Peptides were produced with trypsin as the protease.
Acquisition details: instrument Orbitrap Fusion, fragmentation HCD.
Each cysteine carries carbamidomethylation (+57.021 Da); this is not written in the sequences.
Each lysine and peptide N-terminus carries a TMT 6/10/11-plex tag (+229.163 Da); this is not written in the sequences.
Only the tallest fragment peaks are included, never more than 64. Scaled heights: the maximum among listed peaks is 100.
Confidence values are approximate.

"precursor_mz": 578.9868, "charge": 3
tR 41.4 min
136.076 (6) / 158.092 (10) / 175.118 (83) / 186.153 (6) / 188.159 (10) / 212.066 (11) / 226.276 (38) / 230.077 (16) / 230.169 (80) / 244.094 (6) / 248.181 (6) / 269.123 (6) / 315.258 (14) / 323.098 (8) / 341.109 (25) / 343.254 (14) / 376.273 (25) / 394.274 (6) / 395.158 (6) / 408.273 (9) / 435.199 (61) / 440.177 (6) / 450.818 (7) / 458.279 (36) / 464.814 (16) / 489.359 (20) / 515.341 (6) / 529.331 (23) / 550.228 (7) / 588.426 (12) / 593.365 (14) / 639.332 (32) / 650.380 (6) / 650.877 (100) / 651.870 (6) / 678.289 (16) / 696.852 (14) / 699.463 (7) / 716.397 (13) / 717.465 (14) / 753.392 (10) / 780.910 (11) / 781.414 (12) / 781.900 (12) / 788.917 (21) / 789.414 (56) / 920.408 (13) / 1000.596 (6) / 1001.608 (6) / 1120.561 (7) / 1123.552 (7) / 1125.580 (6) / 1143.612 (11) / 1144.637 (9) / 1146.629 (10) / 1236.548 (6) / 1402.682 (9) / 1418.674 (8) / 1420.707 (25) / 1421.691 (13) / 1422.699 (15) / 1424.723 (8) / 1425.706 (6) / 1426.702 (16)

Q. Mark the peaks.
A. 175.118 -> y1 +R, 435.199 -> y3 +ME, 550.228 -> y4 +D, 678.289 -> y5 +Q, 920.408 -> y7 +LE, 639.332 -> y8 2+ +K, 696.852 -> y9 2+ +D, 343.254 -> b1 +I, 458.279 -> b2 +D, 408.273 -> b3 2+ +K, 464.814 -> b4 2+ +L, 529.331 -> b5 2+ +E, 593.365 -> b6 2+ +Q, 650.877 -> b7 2+ +D, 716.397 -> b8 2+ +M, 780.910 -> b9 2+ +E, 158.092 -> y1-NH3, 395.158 -> y6-H2O 2+, 315.258 -> a1, 244.094 -> int(QD), 230.169 -> tag ion, 781.414 -> b9 2+ M+1

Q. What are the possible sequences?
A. IDKLEQDMER
Assignment confidence: confident, 99%

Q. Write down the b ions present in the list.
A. b1, b2, b3, b4, b5, b6, b7, b8 and b9.

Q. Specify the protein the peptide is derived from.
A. Zinc finger CCCH domain-containing protein 15 (ZC3H15, Q8WU90), residues 267 to 276.